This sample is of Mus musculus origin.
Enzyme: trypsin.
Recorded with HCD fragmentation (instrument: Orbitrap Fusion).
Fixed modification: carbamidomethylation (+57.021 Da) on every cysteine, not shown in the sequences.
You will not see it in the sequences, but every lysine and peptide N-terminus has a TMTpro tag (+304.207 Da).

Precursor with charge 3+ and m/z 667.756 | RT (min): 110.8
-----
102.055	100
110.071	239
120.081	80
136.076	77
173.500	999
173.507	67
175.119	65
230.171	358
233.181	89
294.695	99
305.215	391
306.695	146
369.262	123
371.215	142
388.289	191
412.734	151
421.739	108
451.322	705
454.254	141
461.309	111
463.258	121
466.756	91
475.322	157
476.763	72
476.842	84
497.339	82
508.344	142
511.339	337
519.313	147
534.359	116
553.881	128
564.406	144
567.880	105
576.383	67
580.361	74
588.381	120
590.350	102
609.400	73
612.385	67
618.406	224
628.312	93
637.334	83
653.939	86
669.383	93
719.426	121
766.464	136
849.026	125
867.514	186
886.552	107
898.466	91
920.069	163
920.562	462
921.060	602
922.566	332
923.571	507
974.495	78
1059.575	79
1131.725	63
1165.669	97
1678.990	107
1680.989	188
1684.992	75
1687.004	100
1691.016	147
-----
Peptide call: KVGQITVSEK (0.99)
Chemical formula: C71[13C]21H160N16[15N]6O25
Theoretical neutral mass: 2000.2452 Da
Explained intensity: 23%
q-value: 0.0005
From protein: Unconventional myosin-IXb (Myo9b, Q9QY06)
Residues: 1446-1455
Precursor neutral mass: 2000.246 Da
Residues the ladder does not order: G3-Q4, V7-S8
Ions assigned:
102.055	immonium E
305.215	whole tag
369.262	b1++
451.322	y1
511.339	b4++
567.880	b5++
580.361	y2
609.400	b6-H2O++
618.406	b6++
766.464	y4
867.514	y5
1165.669	y8